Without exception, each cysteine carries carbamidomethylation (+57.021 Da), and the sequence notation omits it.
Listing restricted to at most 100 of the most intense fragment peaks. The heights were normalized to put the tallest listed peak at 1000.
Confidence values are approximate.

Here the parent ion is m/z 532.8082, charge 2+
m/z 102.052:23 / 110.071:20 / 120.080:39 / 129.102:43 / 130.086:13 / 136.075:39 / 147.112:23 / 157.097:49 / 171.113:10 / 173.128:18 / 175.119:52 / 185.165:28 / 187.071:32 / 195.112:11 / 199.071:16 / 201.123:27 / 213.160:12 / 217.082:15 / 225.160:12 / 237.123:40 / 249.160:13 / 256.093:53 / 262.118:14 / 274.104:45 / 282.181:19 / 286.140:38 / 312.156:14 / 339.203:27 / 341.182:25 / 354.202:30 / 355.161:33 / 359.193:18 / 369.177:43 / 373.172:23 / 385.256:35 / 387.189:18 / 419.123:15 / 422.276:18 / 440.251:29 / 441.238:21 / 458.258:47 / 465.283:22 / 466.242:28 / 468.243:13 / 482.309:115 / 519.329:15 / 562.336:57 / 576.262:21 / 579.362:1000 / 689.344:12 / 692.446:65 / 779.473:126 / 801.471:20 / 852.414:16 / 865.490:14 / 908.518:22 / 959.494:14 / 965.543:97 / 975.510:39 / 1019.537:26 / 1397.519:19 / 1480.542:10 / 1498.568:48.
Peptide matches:
- VGESLPPPLR: high
Elemental formula: C48H81N13O14
Precursor error: -0.7 ppm
Matched intensity: 70%
Protein: Uncharacterized protein (g.12132, A0A1B6EU44)
Protein positions: 142-151
Precursor neutral mass: 1063.602 Da
Order taken from the database: P8-L9
Marked peaks:
- 129.102: a2
- 157.097: b2
- 173.128: internal-SL-CO
- 175.119: y1
- 187.071: internal-GE
- 195.112: internal-PP
- 199.071: internal-ES-H2O
- 201.123: internal-SL
- 217.082: internal-ES
- 256.093: internal-GES-H2O
- 274.104: internal-GES
- 286.140: b3
- 355.161: b4-H2O
- 373.172: b4
- 385.256: y3
- 387.189: internal-GESL
- 465.283: y4-NH3
- 468.243: b5-H2O
- 482.309: y4
- 562.336: y5-NH3
- 579.362: y5
- 692.446: y6
- 779.473: y7
- 908.518: y8
- 965.543: y9

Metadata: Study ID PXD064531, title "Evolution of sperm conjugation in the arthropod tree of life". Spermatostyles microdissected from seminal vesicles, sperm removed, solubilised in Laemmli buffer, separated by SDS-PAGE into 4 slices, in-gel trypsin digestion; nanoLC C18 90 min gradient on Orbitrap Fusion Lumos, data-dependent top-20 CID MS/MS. Conditions of this sample: organism: Cuerna striata; material: spermatostyles (pooled from several males); extract: SDS-PAGE gel slice, in-gel tryptic digest; fraction: gel slice 2. Digestion was done with trypsin. Spectra from Orbitrap Fusion Lumos.